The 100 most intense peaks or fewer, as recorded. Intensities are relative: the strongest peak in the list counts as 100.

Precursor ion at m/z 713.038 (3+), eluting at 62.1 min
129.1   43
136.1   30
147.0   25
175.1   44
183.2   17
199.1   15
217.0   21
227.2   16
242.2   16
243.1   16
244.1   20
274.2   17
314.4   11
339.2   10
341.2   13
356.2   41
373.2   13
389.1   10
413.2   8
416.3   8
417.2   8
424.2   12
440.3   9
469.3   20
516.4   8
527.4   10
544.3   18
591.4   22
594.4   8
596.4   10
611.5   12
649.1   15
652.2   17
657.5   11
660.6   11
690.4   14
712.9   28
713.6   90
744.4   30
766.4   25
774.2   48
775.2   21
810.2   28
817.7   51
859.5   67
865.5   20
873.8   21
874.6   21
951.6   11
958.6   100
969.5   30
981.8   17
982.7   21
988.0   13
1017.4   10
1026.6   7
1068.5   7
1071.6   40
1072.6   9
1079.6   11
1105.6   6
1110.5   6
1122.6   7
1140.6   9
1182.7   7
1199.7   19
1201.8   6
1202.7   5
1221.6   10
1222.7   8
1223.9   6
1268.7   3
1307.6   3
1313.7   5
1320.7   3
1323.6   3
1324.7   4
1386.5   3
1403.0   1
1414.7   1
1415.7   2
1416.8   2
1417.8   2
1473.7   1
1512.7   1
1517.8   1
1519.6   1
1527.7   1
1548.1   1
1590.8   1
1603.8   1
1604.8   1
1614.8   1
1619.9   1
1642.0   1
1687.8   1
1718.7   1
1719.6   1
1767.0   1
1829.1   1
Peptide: SSSELSPEVVEKVGLFSSQK (prob. 99%)
Mods: none | Elemental formula: C93H153N23O34 | Share of listed intensity explained: 26% | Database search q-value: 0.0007 | Taxon: Mus musculus | Order not fixed by the main ion series: S3-L5, P7-E8, E11-K12, G14-L15, F16-K20
Peak identities: 129.1: y1-H2O; 147.0: y1 or a2; 175.1: b2; 244.1: b3-H2O; 373.2: b4-H2O; 516.4: y14³⁺; 591.4: b6; 596.4: y5; 611.5: y11²⁺; 766.4: y7; 774.2: y14²⁺; 817.7: y15²⁺; 865.5: y8; 1105.6: y10-NH3; 1122.6: y10; 1221.6: y11; 1222.7: y11+i; 1320.7: y12

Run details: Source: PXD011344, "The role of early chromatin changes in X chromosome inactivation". The sample is from Mus musculus. Conditions of this sample: strain: TX1072 female embryonic stem cell line or derived clone; material: embryonic stem cell nuclear extract; extract: anti-FLAG immunoprecipitation, on-bead digest. The enzyme used for digestion was trypsin. Spectra were acquired by HCD fragmentation; the instrument was Orbitrap Fusion. Expect fragment mass errors of up to 0.5 m/z.